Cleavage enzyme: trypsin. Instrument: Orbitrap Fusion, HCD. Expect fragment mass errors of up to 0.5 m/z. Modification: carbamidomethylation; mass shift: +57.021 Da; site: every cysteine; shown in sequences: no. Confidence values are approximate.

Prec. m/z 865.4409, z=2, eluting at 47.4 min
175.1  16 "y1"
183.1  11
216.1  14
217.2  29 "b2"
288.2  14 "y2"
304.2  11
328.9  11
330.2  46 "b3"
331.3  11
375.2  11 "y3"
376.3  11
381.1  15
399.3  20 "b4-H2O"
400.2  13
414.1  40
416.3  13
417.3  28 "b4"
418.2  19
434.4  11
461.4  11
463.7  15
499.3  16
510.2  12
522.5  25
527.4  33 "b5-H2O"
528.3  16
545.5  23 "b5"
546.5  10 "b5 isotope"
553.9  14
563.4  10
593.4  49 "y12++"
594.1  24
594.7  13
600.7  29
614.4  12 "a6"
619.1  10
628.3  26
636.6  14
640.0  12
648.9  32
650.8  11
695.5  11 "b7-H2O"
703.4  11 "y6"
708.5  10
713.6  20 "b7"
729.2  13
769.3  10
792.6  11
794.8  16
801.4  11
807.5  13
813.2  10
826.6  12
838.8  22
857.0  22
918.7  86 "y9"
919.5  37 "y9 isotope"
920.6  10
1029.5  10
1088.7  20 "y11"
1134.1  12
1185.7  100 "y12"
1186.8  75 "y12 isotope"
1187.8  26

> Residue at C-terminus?
Arginine [R].

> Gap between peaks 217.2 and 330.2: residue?
Taking the difference yields 113.0, in agreement with leucine or isoleucine (L/I), residue mass 113.1.

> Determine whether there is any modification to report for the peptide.
No, nothing to report.

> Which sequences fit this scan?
{"TDLSQPAVGSAQAESIR": "confident"}

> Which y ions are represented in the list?
y1, y2, y3, y6, y9, y11 and y12.

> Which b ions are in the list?
b2, b3, b4, b5 and b7.

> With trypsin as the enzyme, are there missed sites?
No, none.

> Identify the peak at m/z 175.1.
m/z 175.1 is labelled y1, which refers to the last residue (R), charge 1+.